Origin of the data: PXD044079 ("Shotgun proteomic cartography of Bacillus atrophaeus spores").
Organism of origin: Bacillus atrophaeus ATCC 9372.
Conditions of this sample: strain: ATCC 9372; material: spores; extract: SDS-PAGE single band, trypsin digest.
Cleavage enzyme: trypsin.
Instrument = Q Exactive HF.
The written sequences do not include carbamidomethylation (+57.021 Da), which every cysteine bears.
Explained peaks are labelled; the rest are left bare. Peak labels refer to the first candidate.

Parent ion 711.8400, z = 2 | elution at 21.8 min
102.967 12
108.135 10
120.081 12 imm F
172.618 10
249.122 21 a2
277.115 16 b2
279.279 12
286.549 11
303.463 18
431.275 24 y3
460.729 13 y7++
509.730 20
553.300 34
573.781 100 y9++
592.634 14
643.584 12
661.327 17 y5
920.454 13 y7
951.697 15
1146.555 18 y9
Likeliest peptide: FEPEMKDDQRK (prob. 90%)
Modifications: none; Formula: C60H95N17O21S; Calculated mass: 1421.6609 Da; Precursor mass error: +3.2 ppm; Matched intensity: 58%; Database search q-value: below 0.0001; Source protein: Glycerol kinase (glpK, A0ABM5LU50); Location: 469-479; Protein's organism: Bacillus atrophaeus